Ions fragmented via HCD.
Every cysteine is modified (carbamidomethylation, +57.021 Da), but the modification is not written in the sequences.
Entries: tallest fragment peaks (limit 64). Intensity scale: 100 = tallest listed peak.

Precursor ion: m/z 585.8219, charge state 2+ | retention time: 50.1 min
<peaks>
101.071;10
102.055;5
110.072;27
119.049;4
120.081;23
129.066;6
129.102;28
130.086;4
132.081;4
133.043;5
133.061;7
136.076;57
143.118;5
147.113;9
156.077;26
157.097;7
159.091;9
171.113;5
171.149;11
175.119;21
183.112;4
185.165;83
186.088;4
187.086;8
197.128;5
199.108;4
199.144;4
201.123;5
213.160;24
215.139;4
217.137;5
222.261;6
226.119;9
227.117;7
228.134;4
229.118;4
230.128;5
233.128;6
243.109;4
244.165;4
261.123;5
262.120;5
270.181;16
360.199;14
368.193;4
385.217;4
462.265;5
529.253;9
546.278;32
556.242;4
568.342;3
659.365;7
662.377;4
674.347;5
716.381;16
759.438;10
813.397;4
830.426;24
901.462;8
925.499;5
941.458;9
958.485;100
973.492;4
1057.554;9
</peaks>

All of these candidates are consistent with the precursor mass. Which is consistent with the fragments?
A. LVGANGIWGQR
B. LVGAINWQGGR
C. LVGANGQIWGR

Best fit: A
b and y ions that find a matching peak: 11 for A, 8 for B and 9 for C.

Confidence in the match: 99%
Interpreted peaks:
y1	175.12
y3	360.20
y4	546.28
y5	659.37
y6	716.38
y7	830.43
y8	901.46
y9	958.49
y10	1057.55
b2	213.16
b3	270.18
y4-NH3	529.25
y7-NH3	813.40
y9-NH3	941.46
a2	185.17
GA internal	129.07
VG-CO internal	129.10
GI-CO internal	143.12
VG internal	157.10
GI internal	171.11
AN internal	186.09
VGA internal	228.13
GAN internal	243.11
imm(Q)	101.07
imm(W)	159.09